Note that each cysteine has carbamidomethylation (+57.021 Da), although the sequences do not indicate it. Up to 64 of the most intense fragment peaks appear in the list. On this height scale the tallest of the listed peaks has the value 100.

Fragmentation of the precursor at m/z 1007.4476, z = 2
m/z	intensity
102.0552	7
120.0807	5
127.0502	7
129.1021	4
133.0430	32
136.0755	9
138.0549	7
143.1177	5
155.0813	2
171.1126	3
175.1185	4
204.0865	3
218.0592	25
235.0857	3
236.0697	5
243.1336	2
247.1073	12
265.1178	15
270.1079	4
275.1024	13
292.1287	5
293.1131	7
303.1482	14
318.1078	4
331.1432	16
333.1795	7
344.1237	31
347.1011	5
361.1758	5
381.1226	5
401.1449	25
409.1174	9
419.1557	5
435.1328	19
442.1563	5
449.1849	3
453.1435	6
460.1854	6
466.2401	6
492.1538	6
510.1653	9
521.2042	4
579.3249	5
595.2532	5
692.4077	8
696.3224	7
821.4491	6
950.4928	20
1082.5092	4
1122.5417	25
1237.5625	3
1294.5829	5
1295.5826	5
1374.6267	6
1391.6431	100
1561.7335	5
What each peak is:
- 466.2401: y4
- 579.3249: y5 +L
- 692.4077: y6 +L
- 821.4491: y7 +E
- 950.4928: y8 +E
- 1122.5417: y10 +GD
- 1237.5625: y11 +D
- 1294.5829: y12 +G
- 1391.6431: y13 +P
- 696.3224: y13^2
- 1561.7335: y15 +GI
- 293.1131: b2 +EY
- 453.1435: b3 +C
- 510.1653: b4 +G
- 292.1287: y3-H2O
- 1374.6267: y13-NH3
- 275.1024: b2-H2O
- 435.1328: b3-H2O
- 492.1538: b4-H2O
- 102.0552: a1
- 265.1178: a2
- 143.1177: int. GI-CO
- 155.0813: int. PG
- 171.1126: int. GI
- 218.0592: int. CG
- 243.1336: int. EL
- 270.1079: int. PGD
- 331.1432: int. CGI
- 381.1226: int. YCG
- 442.1563: int. PGDGD
- 120.0807: immonium F
- 133.0430: immonium C(cam)
- 136.0755: immonium Y
- 1295.5826: y12 isotope
Top hit: EYCGIPGDGDEELLRFSG
Match confidence: very strong, 99%
Close rivals: none
Mods: only the fixed ones | Molecular formula: C86H128N22O32S | Theoretical neutral mass: 2012.8786 Da | Mass error: +1.0 ppm | Cleavages seen: 12 of 17 | Species: Equus caballus

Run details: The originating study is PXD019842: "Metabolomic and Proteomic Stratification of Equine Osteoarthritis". The sample was taken from Equus caballus. Synovial fluid treated with hyaluronidase and filtered; native or ProteoMiner-depleted; trypsin (plus Lys-C for depleted) digestion; nanoLC Q Exactive, 60, 90 or 120 min gradients. Experimental condition: material: synovial fluid; extract: ProteoMiner depleted. The protease used was trypsin. MS used: Q Exactive.